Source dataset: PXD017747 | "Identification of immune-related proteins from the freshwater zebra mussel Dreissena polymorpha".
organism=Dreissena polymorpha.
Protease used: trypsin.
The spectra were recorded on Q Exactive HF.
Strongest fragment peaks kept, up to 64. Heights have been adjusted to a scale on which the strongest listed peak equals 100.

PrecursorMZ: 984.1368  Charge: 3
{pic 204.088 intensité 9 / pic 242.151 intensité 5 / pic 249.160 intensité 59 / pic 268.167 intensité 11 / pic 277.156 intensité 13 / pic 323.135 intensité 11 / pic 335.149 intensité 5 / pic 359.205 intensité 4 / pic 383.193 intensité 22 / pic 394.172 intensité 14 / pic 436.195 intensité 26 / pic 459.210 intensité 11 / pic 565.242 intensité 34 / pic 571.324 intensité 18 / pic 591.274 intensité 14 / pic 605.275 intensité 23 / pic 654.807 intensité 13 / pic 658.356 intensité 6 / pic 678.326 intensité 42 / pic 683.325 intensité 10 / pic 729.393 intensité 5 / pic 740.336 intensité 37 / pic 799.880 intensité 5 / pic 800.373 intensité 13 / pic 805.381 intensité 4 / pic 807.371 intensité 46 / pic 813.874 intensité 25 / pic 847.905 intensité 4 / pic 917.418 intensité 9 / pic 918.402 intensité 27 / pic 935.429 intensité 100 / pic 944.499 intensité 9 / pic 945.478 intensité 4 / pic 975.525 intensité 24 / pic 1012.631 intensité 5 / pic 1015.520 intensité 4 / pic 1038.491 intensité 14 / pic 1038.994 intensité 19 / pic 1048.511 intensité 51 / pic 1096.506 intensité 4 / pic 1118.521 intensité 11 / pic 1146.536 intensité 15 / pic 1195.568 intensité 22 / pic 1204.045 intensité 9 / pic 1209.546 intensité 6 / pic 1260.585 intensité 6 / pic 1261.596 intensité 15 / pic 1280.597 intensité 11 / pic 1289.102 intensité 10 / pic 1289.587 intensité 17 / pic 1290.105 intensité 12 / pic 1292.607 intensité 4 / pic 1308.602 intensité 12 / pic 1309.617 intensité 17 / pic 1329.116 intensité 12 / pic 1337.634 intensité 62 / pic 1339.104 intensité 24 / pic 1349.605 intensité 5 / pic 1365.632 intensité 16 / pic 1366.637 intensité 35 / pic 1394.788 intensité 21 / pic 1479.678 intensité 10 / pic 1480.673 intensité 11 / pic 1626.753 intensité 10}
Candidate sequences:
  LYPGLDTDRFFC[Carbamidomethyl]VGNFIQEIETC[Carbamidomethyl]R (99%)
Theoretical neutral mass: 2949.3789 Da | Error: +3.3 ppm | Intensity explained: 64% | Bonds covered: 16 of 23 | Source protein: Peptidase S1 domain-containing protein (DPMN_149688, A0A9D4FGA7) | Species: Dreissena polymorpha
Fragment assignments:
935.429	y_7
1337.634	y_22++
249.160	a_2
1048.511	y_8
807.371	y_6
678.326	y_5
1366.637	y_11
565.242	y_4
918.402	y_7-NH3
436.195	y_3
1195.568	y_9
383.193	internal PGLD
1038.994	y_16++ isotope
1309.617	y_10
1146.536	y_18++
1038.491	y_16++
654.807	b_11-NH3++
277.156	b_2
1308.602	b_22++
1329.116	y_22-NH3++
268.167	internal PGL
1280.597	y_21-NH3++
459.210	y_7-H2O++
1289.102	y_21++
1204.045	y_19++
917.418	y_7-H2O
1260.585	y_20++
335.149	y_2
242.151	internal IQ
1349.605	y_11-NH3
1292.607	y_10-NH3